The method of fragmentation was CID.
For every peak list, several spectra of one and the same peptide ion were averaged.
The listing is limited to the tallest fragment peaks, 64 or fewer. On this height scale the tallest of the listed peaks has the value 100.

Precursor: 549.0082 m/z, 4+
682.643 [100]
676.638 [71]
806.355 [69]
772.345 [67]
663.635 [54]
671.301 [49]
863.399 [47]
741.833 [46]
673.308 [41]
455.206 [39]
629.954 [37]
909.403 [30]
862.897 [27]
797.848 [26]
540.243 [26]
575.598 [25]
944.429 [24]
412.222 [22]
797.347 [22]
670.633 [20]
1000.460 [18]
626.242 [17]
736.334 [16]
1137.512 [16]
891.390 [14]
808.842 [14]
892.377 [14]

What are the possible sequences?
FGTYLEHDIAHHTSGDHQK
Confidence in the match: 99%

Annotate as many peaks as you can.
412.222 [y3], 671.301 [y6], 772.345 [y7], 909.403 [y8], 455.206 [y8^2+], 673.308 [y12^2+], 741.833 [y13^2+], 806.355 [y14^2+], 862.897 [y15^2+], 575.598 [y15^3+], 944.429 [y16^2+], 629.954 [y16^3+], 663.635 [y17^3+], 682.643 [y18^3+], 891.390 [b16^2+], 892.377 [y8-NH3], 797.347 [y14-H2O^2+], 797.848 [y14-NH3^2+], 863.399 [y15^2+ iso1]

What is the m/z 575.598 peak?
For m/z 575.598, the assignment is y15^3+: the last 15 residues (LEHDIAHHTSGDHQK), charge 3+.

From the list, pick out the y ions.
y3, y6, y7, y8, y12, y13, y14, y15, y16, y17 and y18.

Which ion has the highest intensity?
The peak at m/z 682.643 belongs to y18^3+, i.e. the last 18 residues (GTYLEHDIAHHTSGDHQK), charge 3+.

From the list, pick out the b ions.
b16.